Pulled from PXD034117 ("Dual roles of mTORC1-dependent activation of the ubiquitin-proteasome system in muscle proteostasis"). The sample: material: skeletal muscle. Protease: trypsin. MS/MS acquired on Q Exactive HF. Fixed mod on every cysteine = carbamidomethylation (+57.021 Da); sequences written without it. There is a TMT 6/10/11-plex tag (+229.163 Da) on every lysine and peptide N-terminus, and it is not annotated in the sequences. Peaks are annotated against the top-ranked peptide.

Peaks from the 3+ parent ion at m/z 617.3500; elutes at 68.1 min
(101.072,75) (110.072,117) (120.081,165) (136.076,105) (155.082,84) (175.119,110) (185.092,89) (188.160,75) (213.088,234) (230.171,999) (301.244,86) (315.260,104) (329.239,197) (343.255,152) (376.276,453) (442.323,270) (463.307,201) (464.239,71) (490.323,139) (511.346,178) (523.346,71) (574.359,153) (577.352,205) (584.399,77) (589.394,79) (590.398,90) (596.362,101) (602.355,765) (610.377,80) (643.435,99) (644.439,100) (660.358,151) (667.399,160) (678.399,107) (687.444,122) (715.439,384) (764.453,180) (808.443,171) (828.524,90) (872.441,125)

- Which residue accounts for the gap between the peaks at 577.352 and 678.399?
  The separation is 101.047, consistent with threonine (T) at residue mass 101.048.

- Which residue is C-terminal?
  The residue is lysine (K).

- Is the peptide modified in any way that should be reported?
  None to report.

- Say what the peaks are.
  [(230.171, "cleaved tag"), (602.355, "b3"), (376.276, "y1"), (715.439, "b4"), (442.323, "b2"), (577.352, "y3"), (463.307, "y2"), (329.239, "b1"), (574.359, "a3"), (687.444, "a4"), (678.399, "y4"), (828.524, "b5"), (301.244, "a1"), (101.072, "immonium Q")]

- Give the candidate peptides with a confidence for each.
  VLCIIQDTTNSK
Certainty: 90%
Alternatives: none close

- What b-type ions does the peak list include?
  b1, b2, b3, b4 and b5.